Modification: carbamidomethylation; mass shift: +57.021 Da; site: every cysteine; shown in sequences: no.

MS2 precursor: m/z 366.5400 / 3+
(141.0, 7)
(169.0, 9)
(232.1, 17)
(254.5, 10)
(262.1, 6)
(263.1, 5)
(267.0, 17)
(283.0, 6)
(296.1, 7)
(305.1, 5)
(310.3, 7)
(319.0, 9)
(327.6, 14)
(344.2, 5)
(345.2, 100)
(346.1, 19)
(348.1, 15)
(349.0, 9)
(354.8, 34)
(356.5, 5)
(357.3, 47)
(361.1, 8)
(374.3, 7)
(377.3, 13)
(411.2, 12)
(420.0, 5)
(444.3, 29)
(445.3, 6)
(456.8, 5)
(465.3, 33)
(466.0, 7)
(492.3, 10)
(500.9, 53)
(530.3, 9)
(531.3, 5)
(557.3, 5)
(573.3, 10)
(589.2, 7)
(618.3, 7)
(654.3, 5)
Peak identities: a2 = 141.0, b2 = 169.0, y2 = 232.1, b3 = 283.0, b6(2+) = 327.6, y6(2+) = 344.2, y3 = 345.2, b7(2+) = 377.3, b4 = 411.2, y4 = 444.3, y4 isotope = 445.3, y8(2+) = 465.3, y9(2+) = 500.9, y5 = 573.3, b6 = 654.3
Best candidate: PANKNEVIGR (prob. 99%)
PTMs: none
Monoisotopic mass: 1096.5989 Da
Mass error: -0.7 ppm
Backbone bonds with an ion: 8 of 9
Protein's organism: Thermaerobacillus caldiproteolyticus
Neutral mass: 1096.598 Da
Order not fixed by the main ion series: G9-R10

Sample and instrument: This sample is of Thermaerobacillus caldiproteolyticus origin. Culture supernatant after 12 h at 55°C in casein medium; proteins precipitated with TCA/acetone, denatured in guanidine-HCl, reduced, alkylated, trypsin digested, ZipTip C18 desalted; LC-MS/MS on LTQ Orbitrap Elite. The sample: strain: 1A02591; material: culture supernatant (secretome); medium: casein medium (0.3% casein, 0.2% yeast extract, artificial seawater, pH 7.5); time: 12 h growth at 55°C; extract: TCA/acetone precipitated proteins, trypsin digest; genome: JAEILW000000000. Peptides were produced with trypsin as the protease. Setup: LTQ Orbitrap Elite, CID. Fragment tolerance: 0.5 m/z.